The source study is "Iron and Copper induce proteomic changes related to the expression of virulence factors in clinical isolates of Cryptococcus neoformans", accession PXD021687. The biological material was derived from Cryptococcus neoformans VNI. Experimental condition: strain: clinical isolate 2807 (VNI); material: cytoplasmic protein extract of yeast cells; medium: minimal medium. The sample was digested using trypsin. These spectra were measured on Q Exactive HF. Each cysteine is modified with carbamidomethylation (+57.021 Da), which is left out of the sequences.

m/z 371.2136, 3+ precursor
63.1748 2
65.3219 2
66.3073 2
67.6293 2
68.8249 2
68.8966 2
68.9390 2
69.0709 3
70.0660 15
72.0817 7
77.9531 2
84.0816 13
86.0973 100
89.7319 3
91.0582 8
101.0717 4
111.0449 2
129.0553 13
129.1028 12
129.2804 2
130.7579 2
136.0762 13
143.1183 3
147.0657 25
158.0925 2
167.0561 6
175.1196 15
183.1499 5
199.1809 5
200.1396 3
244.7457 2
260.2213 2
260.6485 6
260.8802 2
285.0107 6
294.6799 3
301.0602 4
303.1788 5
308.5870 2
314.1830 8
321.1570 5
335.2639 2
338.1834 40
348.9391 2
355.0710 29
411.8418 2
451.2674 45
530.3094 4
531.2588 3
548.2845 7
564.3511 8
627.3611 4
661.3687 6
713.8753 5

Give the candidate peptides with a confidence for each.
- AKQGYLIYR (almost certain)

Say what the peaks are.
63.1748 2 none
65.3219 2 none
66.3073 2 none
67.6293 2 none
68.8249 2 none
68.8966 2 none
68.9390 2 none
69.0709 3 none
70.0660 15 none
72.0817 7 none
77.9531 2 none
84.0816 13 immonium K-NH3
86.0973 100 immonium L/I
89.7319 3 none
91.0582 8 none
101.0717 4 immonium Q
111.0449 2 none
129.0553 13 none
129.1028 12 none
129.2804 2 none
130.7579 2 none
136.0762 13 immonium Y
143.1183 3 none
147.0657 25 none
158.0925 2 y1-NH3
167.0561 6 none
175.1196 15 y1
183.1499 5 none
199.1809 5 none
200.1396 3 b2
244.7457 2 none
260.2213 2 none
260.6485 6 none
260.8802 2 none
285.0107 6 none
294.6799 3 none
301.0602 4 none
303.1788 5 none
308.5870 2 none
314.1830 8 internal-KQG
321.1570 5 y2-NH3
335.2639 2 none
338.1834 40 y2
348.9391 2 none
355.0710 29 none
411.8418 2 none
451.2674 45 y3
530.3094 4 none
531.2588 3 b5-NH3
548.2845 7 b5
564.3511 8 y4
627.3611 4 none
661.3687 6 b6
713.8753 5 none

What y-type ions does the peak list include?
y1, y2, y3 and y4.

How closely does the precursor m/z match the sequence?
With a calculated m/z of 371.2135, the error comes to +0.4 ppm.

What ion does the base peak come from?
It is immonium L/I at m/z 86.0973: the immonium ion of leucine or isoleucine.